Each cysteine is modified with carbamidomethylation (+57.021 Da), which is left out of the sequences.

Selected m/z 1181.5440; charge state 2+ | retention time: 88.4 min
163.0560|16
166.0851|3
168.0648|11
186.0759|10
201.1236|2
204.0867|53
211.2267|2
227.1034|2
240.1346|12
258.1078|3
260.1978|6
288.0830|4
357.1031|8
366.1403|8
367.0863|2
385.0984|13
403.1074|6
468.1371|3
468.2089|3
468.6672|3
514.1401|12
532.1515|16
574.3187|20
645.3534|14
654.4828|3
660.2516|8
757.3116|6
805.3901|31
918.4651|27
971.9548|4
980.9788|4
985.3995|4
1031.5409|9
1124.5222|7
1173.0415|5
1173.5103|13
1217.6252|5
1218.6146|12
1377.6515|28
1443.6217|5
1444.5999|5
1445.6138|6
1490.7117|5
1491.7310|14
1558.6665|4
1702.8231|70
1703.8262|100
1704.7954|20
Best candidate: DGDDEKPDICWLLCAGQELK - 0.99
PTMs: only the fixed ones
Matched intensity: 64%
Protein: Uncharacterized protein (SMACR_05197, A0A8S8ZSJ1)
Position in protein: 74-93
Organism: Sordaria macrospora
Precursor neutral mass: 2361.073 Da
Stretches of unproven order: D1-D3, D8-I9, G16-E18, L19-K20
Identified fragments: 1703.8262 y14+i | 1702.8231 y14 | 805.3901 y7 | 1377.6515 y11 | 918.4651 y8 | 574.3187 y5 | 532.1515 b5 | 645.3534 y6 | 385.0984 b4-H2O | 514.1401 b5-H2O | 1031.5409 y9 | 660.2516 b6 | 260.1978 y2 | 403.1074 b4 | 757.3116 b7 | 1445.6138 b12+i | 1173.0415 prec-NH3^2 | 1217.6252 y10 | 1444.5999 b12 | 288.0830 b3 | 985.3995 b9 | 971.9548 y16-NH3^2 | 258.1078 internal QE

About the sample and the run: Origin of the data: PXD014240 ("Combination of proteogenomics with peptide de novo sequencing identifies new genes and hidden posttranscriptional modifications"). The sample derives from Sordaria macrospora. Experimental condition: strain: R19027 (wild type); genotype: wild type; genome: PRJNA391581; material: mycelium; time: 7 days; medium: BMM liquid medium; method: trypsin digestion, pH 8. The proteins underwent trypsin digestion.